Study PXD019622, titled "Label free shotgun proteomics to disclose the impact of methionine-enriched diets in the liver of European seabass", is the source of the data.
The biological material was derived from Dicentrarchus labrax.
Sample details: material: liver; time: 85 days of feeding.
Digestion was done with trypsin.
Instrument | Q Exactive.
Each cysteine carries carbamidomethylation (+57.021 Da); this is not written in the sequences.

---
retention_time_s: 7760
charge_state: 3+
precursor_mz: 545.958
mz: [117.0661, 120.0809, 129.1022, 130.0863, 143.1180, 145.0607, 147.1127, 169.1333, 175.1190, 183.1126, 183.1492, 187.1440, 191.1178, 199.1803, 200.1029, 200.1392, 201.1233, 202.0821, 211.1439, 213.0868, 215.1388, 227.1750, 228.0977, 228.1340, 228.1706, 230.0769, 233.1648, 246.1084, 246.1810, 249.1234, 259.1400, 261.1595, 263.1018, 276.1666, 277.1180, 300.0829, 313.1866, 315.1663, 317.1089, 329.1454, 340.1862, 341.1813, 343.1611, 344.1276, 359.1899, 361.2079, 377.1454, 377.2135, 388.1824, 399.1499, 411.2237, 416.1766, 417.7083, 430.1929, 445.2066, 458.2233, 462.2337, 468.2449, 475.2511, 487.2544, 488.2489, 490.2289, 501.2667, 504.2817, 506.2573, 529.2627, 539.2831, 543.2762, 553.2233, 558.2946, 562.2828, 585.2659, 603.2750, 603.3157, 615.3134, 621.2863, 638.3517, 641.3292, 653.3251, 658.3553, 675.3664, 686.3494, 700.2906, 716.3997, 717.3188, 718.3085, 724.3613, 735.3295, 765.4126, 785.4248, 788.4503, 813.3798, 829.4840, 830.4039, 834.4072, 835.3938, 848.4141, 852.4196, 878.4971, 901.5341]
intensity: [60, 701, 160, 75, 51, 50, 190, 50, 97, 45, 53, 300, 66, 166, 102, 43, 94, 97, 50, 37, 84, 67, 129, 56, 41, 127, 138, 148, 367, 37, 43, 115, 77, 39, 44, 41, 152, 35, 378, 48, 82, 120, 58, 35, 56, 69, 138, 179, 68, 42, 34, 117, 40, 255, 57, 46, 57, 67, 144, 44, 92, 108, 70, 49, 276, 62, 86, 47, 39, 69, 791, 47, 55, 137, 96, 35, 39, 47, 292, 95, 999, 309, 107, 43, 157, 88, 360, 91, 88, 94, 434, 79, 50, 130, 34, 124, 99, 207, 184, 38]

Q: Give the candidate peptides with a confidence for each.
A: SGTIFDNLLISNDVK
Chance of being right: 99%

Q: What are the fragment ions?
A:
117.0661 a2
120.0809 immonium F
129.1022 y1-H2O
130.0863 y1-NH3
145.0607 b2
147.1127 y1
183.1126 int. IS-H2O
187.1440 int. TI-CO
199.1803 int. LL-CO
200.1392 int. NL-CO
201.1233 int. IS
202.0821 int. SN
215.1388 int. TI
227.1750 int. LL
228.0977 b3-H2O
228.1340 int. NL
228.1706 y2-H2O
230.0769 int. DN
233.1648 int. IF-CO
246.1084 b3
246.1810 y2
261.1595 int. IF
263.1018 int. FD
315.1663 int. ISN
317.1089 int. SND
329.1454 int. NDV
341.1813 b4-H2O
343.1611 int. DNL
359.1899 b4
361.2079 y3
377.1454 int. FDN
416.1766 int. SNDV
430.1929 int. ISND
458.2233 y4-NH3
475.2511 y4
488.2489 b5-H2O
490.2289 int. IFDN
506.2573 b5
562.2828 y5
603.2750 b6-H2O
621.2863 b6
675.3664 y6
717.3188 b7-H2O
718.3085 b7-NH3
735.3295 b7
788.4503 y7
830.4039 b8-H2O
848.4141 b8
901.5341 y8
Probably mixed in: FPLEQAVQAFETTR (3+, m/z 546.28): y1 175.1190, y2 276.1666, y3 377.2135, b4 487.2544, b5 615.3134, y5 653.3251, b6 686.3494, y6 724.3613, y7 852.4196